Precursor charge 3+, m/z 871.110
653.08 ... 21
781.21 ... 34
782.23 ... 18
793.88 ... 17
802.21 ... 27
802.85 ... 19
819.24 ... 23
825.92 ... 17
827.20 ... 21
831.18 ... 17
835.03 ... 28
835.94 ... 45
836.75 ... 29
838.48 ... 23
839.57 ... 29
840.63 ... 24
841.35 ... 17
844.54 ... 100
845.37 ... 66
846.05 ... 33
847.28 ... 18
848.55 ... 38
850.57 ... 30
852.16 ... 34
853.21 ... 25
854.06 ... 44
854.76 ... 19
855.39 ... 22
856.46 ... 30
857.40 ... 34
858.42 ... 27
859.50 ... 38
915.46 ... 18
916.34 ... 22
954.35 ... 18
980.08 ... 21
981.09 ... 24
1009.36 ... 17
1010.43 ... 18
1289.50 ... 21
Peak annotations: y7 781.21, y7 M+1 782.23, b7 or b14²⁺ 802.21, b15-H2O²⁺ 850.57, b15²⁺ 859.50, b8 915.46, b16²⁺ 916.34, b18²⁺ 980.08, y9 1009.36
Best match: [Carbamidomethyl]-TGVTEPC[Carbamidomethyl]IFLISNLDLGAFDFPK
Confidence in the match: 0.35

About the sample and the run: Digestion was done with trypsin. Fragmentation mode: CID. Fragments were measured at unit resolution, so match them within 0.5 m/z.